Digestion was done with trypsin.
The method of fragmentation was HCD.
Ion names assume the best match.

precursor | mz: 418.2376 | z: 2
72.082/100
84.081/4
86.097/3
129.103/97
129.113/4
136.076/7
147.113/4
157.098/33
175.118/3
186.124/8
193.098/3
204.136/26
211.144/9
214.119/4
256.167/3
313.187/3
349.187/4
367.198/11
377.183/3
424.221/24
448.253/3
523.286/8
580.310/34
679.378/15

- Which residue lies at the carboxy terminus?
  That is lysine (K).

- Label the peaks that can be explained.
  72.082 (immonium V) | 84.081 (immonium K-17) | 129.103 (a2) | 136.076 (immonium Y) | 147.113 (y1) | 157.098 (b2) | 186.124 (y2-18) | 204.136 (y2) | 214.119 (int. GVG) | 256.167 (b3) | 313.187 (b4) | 349.187 (y3-18) | 367.198 (y3) | 377.183 (int. GVGY) | 424.221 (y4) | 523.286 (y5) | 580.310 (y6) | 679.378 (y7)

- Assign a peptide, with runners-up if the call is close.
  1) GVVGVGYGK, confident, 99%

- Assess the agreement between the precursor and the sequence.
  That is an error of +0.8 ppm, since the calculated m/z is 418.2373.

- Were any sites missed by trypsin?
  No site was missed.

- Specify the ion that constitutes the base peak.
  m/z 72.082 = immonium V; the immonium ion of valine.

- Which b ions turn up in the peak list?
  b2, b3 and b4.